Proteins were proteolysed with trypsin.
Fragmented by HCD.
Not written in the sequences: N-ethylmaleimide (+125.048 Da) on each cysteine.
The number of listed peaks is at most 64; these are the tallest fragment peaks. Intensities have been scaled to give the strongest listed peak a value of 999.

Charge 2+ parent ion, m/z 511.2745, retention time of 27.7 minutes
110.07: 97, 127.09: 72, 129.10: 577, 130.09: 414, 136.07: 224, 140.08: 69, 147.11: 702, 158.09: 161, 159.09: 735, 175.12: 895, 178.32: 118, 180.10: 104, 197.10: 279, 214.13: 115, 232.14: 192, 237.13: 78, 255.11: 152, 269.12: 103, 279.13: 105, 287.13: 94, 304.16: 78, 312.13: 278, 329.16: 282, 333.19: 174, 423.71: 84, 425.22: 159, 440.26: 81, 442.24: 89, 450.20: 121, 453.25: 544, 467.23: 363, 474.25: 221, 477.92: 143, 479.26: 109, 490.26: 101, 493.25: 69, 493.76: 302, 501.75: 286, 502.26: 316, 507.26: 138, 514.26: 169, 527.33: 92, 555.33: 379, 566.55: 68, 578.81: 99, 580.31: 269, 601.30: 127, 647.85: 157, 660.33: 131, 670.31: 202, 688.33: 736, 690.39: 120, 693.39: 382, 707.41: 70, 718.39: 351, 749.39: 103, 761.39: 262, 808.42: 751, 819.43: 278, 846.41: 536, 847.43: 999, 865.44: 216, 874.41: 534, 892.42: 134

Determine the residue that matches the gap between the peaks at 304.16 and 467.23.
A residue mass of 163.06, that of tyrosine (Y), matches the observed gap of 163.07.

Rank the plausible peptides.
#1 GRDLIYER [0.99]

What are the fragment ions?
175.12 y1, 304.16 y2, 467.23 y3, 580.31 y4, 693.39 y5, 808.42 y6, 214.13 b2, 329.16 b3, 442.24 b4, 555.33 b5, 718.39 b6, 847.43 b7, 158.09 y1-NH3, 287.13 y2-NH3, 450.20 y3-NH3, 474.25 y7-NH3++, 197.10 b2-NH3, 312.13 b3-NH3, 425.22 b4-NH3, 527.33 a5, 690.39 a6, 819.43 a7, 136.07 Imm-Y